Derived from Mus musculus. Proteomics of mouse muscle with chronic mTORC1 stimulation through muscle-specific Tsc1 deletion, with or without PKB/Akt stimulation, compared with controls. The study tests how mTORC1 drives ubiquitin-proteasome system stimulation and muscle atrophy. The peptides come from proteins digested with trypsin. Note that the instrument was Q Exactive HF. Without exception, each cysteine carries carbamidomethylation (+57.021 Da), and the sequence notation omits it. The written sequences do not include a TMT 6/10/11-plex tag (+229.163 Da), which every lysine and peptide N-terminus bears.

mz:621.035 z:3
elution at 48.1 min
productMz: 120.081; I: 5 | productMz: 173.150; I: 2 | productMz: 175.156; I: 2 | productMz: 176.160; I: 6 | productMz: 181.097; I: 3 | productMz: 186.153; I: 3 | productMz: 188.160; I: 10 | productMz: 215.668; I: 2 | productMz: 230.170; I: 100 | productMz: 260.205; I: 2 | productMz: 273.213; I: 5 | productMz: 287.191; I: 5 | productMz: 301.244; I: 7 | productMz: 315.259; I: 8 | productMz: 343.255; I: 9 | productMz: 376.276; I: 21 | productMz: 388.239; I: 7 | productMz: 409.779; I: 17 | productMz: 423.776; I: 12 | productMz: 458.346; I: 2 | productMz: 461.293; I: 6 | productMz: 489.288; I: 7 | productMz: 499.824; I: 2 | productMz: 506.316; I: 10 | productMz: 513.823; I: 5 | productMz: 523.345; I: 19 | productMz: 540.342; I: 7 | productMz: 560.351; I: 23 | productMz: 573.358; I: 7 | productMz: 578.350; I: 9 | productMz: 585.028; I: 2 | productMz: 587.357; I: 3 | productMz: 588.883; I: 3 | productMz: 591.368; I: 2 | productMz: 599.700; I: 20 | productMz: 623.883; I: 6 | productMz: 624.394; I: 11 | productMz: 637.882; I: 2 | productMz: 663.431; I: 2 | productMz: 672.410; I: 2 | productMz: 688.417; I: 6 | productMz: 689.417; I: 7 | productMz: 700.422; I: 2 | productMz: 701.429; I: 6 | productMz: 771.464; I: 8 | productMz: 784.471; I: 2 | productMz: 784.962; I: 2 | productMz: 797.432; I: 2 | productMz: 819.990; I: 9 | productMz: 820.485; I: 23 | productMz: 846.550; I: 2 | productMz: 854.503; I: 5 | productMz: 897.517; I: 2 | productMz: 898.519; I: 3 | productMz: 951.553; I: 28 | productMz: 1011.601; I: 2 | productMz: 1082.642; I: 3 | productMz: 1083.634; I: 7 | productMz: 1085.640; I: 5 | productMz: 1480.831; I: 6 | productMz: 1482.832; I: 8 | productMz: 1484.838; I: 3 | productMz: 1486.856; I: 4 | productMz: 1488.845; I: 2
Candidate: GTTKPM[Oxidation]FTFK - 0.99
Chemical formula: C78[13C]12H144N15[15N]3O21S | Calculated monoisotopic mass: 1860.0788 Da | Explained intensity: 51% | Cleavages seen: 8 of 9 | Source protein: Synaptopodin-2 (Synpo2, Q91YE8) | Location: 683-692 | Measured neutral mass: 1860.083 Da | Order not shown by the fragments: P5-M6
Peak annotations: y1+ +K (376.28), y2+ +F (523.35), y3+ +T (624.39), y4+ +F (771.46), b1+ +G (287.19), b2+ +T (388.24), b3+ +T (489.29), b4+ +K (846.55), b4++ (423.78), y2-NH3+ (506.32), y5-CH4SO+ (854.50), y6-CH4SO+ (951.55), a3+ (461.29), precursor-CH4SO+++ (599.70), immonium F (120.08), tag ion (230.17)